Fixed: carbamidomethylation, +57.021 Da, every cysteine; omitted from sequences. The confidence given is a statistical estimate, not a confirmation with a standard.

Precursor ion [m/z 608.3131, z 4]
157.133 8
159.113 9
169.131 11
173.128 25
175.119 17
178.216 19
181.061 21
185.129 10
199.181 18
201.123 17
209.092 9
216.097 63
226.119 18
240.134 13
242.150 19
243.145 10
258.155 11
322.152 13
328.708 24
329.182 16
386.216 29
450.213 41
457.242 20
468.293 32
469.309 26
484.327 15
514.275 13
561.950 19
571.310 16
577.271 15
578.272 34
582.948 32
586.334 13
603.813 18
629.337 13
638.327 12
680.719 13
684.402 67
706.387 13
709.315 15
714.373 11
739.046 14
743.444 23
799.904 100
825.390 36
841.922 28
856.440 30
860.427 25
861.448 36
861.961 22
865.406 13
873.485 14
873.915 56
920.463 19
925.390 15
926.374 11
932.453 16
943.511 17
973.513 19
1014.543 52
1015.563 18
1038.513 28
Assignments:
175.12  y1 +R
322.15  y2 +M[Oxidation]
450.21  y3 +Q
578.27  y4 +Q
709.32  y5 +M
925.39  y7 +TD
825.39  y13++
873.92  y14++ +P
582.95  y14+++
739.05  y18+++
216.10  b2 +SQ
329.18  b3 +L
457.24  b4 +Q
684.40  b6 +KV
258.16  y2-CH4SO
386.22  y3-CH4SO
514.28  y4-CH4SO
841.92  y14-CH4SO++
865.41  y14-NH3++
603.81  p-H2O++++
638.33  internal PPEWK
Best match: SQLQKVPPEWKALTDMQQM[Oxidation]R [99%]
Modifications: oxidation on M19; Formula: C105H172N30O32S2; Precursor error: +1.5 ppm; Share of listed intensity explained: 40%; Cleavages seen: 11 of 19; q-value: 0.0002; Residues the ladder does not order: S1-Q2, K5-V6, P8-L13, T14-D15

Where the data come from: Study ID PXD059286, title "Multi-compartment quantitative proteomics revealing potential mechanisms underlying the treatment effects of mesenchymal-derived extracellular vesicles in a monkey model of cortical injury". Organism(s): Macaca mulatta. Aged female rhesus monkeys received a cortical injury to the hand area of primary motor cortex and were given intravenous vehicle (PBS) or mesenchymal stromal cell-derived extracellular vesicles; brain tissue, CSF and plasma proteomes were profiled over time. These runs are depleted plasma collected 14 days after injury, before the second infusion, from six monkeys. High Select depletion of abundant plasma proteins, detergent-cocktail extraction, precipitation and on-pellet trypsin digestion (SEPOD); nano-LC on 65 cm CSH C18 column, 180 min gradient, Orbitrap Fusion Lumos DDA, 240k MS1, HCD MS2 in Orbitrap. The sample: material: depleted plasma; health: cortical injury of primary motor cortex; time: 14 days after injury (before second infusion). Cleavage enzyme: trypsin. For these measurements the instrument was Orbitrap Fusion Lumos and fragmentation was done by HCD.